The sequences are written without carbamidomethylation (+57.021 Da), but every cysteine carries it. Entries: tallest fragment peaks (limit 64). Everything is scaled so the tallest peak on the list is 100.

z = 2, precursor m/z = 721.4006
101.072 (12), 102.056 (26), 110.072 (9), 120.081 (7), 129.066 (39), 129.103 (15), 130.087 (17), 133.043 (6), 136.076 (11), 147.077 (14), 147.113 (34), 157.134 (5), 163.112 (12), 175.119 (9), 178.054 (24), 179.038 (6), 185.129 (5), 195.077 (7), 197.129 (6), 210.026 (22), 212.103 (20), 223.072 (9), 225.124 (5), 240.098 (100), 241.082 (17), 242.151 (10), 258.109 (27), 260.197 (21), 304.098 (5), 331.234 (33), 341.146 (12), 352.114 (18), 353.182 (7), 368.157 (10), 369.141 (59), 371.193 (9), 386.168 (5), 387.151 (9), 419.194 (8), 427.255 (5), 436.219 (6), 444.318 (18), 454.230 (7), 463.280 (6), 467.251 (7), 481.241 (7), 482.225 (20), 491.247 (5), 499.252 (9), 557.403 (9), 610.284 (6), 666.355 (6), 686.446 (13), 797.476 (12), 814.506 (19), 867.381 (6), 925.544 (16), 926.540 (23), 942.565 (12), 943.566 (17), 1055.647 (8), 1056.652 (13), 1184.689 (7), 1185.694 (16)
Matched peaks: 101.072 -> immonium Q; 102.056 -> a1; 129.103 -> y1-H2O; 130.087 -> y1-NH3; 147.113 -> y1; 157.134 -> internal LA-CO; 185.129 -> internal LA; 240.098 -> b2-H2O; 241.082 -> b2-NH3; 242.151 -> internal LQ; 258.109 -> b2; 260.197 -> y2; 331.234 -> y3; 368.157 -> internal QQE-H2O; 369.141 -> b3-H2O; 371.193 -> internal QQ[Deamidated]L; 386.168 -> internal QQE; 387.151 -> b3; 427.255 -> internal ELLA; 444.318 -> y4; 482.225 -> b4-H2O; 499.252 -> internal QQ[Deamidated]LQ; 557.403 -> y5; 610.284 -> b5-H2O; 686.446 -> y6; 797.476 -> y7-NH3; 814.506 -> y7; 867.381 -> b7-H2O; 925.544 -> y8-NH3; 942.565 -> y8; 1055.647 -> y9; 1184.689 -> y10
Peptide call: EQQ[Deamidated]LQQELLALK - fairly confident, 95%
Elemental formula: C63H108N16O22 | Calculated mass: 1440.7824 Da | Error: +2.9 ppm | Share of listed intensity explained: 61% | Precursor neutral mass: 1440.787 Da | Order taken from the database: E1-Q2

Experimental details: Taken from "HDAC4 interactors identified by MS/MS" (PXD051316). The analysed material came from Homo sapiens. The sample: strain: SK-LMS-1; material: cell lysate; genotype: HDAC4-GFP expression; treatment: HDAC4-GFP pull-down (GFP-Trap beads); extract: immunoprecipitate, in-gel trypsin digest; method: nano LC-MS/MS, Top20 data-dependent acquisition. Digested with trypsin. Fragmented by HCD.